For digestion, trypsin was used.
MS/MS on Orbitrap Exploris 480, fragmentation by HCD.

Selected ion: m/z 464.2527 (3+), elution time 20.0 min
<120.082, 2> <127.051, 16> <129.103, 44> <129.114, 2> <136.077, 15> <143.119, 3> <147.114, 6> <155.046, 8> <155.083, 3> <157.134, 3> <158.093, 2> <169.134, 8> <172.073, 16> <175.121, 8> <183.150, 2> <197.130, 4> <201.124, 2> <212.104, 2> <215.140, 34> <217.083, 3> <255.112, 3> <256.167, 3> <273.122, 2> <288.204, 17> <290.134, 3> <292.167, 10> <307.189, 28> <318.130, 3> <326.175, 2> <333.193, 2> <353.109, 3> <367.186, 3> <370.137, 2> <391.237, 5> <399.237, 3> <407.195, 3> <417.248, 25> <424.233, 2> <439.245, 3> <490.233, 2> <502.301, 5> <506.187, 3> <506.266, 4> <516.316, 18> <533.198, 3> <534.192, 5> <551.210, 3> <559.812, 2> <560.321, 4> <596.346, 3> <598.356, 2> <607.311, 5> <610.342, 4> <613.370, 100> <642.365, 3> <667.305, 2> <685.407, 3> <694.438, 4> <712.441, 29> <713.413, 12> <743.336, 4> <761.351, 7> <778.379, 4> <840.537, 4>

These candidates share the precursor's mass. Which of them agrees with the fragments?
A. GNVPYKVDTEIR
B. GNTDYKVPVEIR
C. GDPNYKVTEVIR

B, sequence GNTDYKVPVEIR.

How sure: near certain, 99%
Assignments: {"129.114": "Imm-R", "136.077": "Imm-Y", "155.046": "b2-NH3", "158.093": "y1-NH3", "169.134": "int VP-CO", "172.073": "b2", "175.121": "y1", "197.130": "int VP", "217.083": "int TD", "255.112": "b3-H2O", "273.122": "b3", "288.204": "y2", "292.167": "int YK", "307.189": "y5 2+", "326.175": "int PVE", "370.137": "b4-H2O", "391.237": "int YKV", "399.237": "y3-H2O", "407.195": "int DYK", "417.248": "y3", "502.301": "y8 2+", "506.266": "int DYKV", "516.316": "y4", "533.198": "b5-H2O", "534.192": "b5-NH3", "551.210": "b5", "559.812": "y9 2+", "596.346": "y5-NH3", "610.342": "y10 2+", "613.370": "y5", "694.438": "y6-H2O", "712.441": "y6", "761.351": "b7-NH3", "778.379": "b7", "840.537": "y7"}